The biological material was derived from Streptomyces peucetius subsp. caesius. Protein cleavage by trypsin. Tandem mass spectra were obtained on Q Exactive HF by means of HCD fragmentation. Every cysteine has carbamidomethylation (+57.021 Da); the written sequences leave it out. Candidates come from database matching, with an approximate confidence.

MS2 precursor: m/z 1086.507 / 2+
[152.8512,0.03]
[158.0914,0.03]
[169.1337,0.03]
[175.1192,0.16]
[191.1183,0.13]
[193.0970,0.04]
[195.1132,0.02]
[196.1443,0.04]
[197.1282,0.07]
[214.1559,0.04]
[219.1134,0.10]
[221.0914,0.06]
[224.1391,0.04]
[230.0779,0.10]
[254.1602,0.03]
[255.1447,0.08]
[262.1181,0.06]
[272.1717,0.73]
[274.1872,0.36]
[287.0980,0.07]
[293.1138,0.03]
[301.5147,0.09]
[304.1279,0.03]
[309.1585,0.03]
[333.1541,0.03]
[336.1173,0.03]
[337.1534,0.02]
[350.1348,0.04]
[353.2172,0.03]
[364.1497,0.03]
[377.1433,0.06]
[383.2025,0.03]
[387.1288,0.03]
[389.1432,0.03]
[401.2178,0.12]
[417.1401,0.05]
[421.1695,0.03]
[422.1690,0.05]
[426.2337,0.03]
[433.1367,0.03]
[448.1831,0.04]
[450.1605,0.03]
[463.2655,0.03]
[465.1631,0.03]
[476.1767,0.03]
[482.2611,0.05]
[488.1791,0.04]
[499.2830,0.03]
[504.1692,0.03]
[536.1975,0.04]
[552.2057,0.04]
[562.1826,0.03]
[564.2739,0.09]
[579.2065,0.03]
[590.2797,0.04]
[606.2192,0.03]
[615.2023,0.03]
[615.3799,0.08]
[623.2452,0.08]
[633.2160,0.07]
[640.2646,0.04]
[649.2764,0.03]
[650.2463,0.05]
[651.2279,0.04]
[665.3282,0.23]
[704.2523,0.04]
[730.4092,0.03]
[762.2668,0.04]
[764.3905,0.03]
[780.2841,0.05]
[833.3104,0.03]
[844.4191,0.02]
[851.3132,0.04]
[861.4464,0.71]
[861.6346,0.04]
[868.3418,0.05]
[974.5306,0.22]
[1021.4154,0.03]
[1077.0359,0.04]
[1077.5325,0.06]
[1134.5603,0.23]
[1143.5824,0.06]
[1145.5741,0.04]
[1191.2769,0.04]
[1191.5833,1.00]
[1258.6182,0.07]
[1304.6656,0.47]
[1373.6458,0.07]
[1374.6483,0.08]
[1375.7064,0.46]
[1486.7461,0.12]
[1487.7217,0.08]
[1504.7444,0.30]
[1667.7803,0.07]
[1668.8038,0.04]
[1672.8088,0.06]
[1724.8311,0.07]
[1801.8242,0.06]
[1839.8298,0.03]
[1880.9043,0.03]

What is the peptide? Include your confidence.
{"AFNDGYEALGCLPVTYEPR": "99%"}

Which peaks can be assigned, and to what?
1191.5833  y10
272.1717  y2
861.4464  y7
1304.6656  y11
1375.7064  y12
1504.7444  y13
665.3282  y5
1134.5603  y9
974.5306  y8
175.1192  y1
191.1183  a2
401.2178  y3
1486.7461  y13-18
230.0779  int ND
219.1134  b2
564.2739  y4
1487.7217  y13-17
255.1447  y2-17
197.1282  int PV
287.0980  int NDG
1724.8311  y15
377.1433  int FND
262.1181  int FN
221.0914  int GY
780.2841  b7-17
868.3418  b8
448.1831  b4
488.1791  b5-17
851.3132  b8-17
590.2797  int PVTYE
350.1348  int GYE
193.0970  int GY-28
764.3905  y6
450.1605  int NDGY
336.1173  int DGY
333.1541  b3
293.1138  int YE
364.1497  int YEA
465.1631  int DGYE
421.1695  int GYEA
383.2025  y3-18
158.0914  y1-17
169.1337  int PV-28
1021.4154  b10-17
254.1602  y2-18
844.4191  y7-17

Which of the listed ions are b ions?
b2, b3, b4 and b8.